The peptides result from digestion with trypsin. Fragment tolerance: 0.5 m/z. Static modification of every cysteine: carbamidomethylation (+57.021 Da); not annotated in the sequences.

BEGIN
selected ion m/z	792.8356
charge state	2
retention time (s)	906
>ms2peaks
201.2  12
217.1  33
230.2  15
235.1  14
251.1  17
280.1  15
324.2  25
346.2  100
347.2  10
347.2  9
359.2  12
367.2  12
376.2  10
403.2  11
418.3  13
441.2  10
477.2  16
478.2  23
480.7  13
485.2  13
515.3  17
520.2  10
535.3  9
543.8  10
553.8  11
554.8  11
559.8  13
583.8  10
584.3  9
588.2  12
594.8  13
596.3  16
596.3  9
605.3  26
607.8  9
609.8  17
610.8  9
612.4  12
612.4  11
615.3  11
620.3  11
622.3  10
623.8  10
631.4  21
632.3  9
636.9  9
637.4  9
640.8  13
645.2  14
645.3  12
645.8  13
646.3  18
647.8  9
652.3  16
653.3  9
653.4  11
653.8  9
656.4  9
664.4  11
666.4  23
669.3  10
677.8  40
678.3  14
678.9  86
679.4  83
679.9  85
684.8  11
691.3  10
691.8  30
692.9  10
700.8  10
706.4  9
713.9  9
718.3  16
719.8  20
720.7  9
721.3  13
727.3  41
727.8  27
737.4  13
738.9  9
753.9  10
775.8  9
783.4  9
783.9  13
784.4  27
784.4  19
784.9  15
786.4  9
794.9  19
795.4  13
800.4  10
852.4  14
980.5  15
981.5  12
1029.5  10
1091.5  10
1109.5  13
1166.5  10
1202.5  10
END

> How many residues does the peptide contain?
Peptide length = 13 residues.

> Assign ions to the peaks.
217.1	b2
346.2	b3
477.2	b4
588.2	b5-NH3
605.3	b5
620.3	y10^2
666.4	y5
684.8	y11^2
727.3	b12^2
737.4	y6
783.9	parent-H2O^2
852.4	y7
980.5	y8
1091.5	y9-NH3
1202.5	b10-NH3

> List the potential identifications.
SEEMQQDAHYYAL [confident, 99%]

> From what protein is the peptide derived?
Uncharacterized protein YER121W (YER121W, P40076), residues 18 to 30.

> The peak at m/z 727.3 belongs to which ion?
Ion b12^2 is the peak at m/z 727.3: the first 12 residues (SEEMQQDAHYYA), charge 2+.